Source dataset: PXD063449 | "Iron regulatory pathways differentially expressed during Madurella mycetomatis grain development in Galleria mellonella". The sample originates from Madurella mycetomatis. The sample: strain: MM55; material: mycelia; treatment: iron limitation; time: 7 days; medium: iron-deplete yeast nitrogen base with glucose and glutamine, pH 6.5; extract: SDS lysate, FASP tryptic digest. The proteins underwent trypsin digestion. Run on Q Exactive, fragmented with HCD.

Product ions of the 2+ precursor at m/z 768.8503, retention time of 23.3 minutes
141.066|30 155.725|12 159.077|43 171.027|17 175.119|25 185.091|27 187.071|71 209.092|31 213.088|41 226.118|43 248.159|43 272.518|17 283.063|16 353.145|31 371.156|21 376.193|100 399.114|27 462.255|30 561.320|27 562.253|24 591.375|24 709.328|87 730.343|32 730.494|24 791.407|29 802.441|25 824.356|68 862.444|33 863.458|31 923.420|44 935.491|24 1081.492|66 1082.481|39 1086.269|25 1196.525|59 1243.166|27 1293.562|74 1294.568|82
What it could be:
1. DKPDGTVDFADSNR (99%)
Elemental formula: C63H97N19O26
Bonds covered: 9 of 13
Organism: Madurella mycetomatis
Neutral mass: 1535.686 Da
Order not fixed by the main ion series: D1-K2, G5-T6, A10-D11, S12-N13
Matched peaks:
  376.193 y3
  709.328 y6
  1294.568 y12 isotope
  1293.562 y12
  187.071 int. AD
  824.356 y7
  1081.492 y10
  1196.525 y11
  923.420 y8
  159.077 int. GT
  226.118 b2-H2O
  213.088 int. PD
  141.066 int. GT-H2O
  185.091 int. PD-CO
  175.119 y1
  562.253 y5
  371.156 int. PDGT